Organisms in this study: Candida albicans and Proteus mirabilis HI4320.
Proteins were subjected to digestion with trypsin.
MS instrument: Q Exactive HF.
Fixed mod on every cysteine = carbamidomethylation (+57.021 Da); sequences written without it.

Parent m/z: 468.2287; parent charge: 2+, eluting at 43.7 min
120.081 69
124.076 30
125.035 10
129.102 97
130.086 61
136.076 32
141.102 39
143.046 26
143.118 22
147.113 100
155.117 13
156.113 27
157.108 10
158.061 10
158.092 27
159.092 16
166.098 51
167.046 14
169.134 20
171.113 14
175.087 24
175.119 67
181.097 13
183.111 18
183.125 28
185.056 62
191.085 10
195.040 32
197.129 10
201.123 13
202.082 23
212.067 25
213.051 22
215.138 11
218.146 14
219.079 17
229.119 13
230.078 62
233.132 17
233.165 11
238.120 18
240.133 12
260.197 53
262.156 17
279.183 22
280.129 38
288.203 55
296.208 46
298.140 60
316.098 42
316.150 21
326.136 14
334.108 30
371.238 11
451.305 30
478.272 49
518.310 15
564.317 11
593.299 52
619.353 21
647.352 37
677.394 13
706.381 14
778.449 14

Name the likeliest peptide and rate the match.
DNIDSMIK
Assignment confidence: 99%
Lower-ranked matches: none found

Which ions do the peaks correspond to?
129.102: y1-H2O | 130.086: y1-NH3 | 147.113: y1 | 202.082: a2 | 212.067: b2-H2O | 213.051: b2-NH3 | 230.078: b2 | 260.197: y2 | 298.140: internal IDS-H2O | 316.098: internal DSM-H2O | 316.150: internal IDS | 326.136: b3-NH3 | 334.108: internal DSM | 478.272: y4 | 593.299: y5 | 706.381: y6
Probable co-eluting peptide: RTIFELR, charge 2, m/z 467.78; its peaks: 175.119: y1 | 288.203: y2 | 371.238: b3 | 518.310: b4 | 564.317: y4 | 647.352: b5 | 778.449: y6